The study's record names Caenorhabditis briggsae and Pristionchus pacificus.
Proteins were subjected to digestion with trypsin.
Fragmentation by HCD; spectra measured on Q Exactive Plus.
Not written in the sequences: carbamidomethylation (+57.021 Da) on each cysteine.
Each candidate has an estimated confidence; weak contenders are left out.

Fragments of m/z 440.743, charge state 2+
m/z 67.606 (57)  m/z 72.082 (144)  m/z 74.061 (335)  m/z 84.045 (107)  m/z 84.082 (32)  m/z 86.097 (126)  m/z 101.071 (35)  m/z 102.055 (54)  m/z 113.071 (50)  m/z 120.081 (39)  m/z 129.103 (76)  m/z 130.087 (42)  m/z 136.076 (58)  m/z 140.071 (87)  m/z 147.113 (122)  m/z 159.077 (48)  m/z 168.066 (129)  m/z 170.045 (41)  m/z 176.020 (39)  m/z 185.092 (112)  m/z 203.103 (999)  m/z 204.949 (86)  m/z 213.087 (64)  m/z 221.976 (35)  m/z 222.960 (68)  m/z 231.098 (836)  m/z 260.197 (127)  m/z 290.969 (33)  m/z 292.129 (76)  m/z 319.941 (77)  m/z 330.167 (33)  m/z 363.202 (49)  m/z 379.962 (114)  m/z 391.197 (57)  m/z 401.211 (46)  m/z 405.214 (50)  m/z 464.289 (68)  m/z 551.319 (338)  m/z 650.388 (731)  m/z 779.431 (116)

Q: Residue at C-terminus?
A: Lysine [K].

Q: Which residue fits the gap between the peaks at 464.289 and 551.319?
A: The spacing of 87.030 matches serine (S), whose residue mass is 87.032.

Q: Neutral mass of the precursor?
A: 879.471 Da, calculated as (m/z − 1.00728) × 2.

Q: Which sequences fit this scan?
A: TEVSGFIK
Reliability: near certain

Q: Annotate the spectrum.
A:
203.103: a2
231.098: b2
650.388: y6
551.319: y5
74.061: a1
72.082: imm V
260.197: y2
86.097: imm L/I
147.113: y1
779.431: y7
84.045: imm E-H2O
292.129: internal SGF
129.103: y1-H2O
464.289: y4
213.087: b2-H2O
391.197: internal VSGF
102.055: imm E
405.214: internal SGFI
130.087: y1-NH3
120.081: imm F
330.167: b3
84.082: imm K-NH3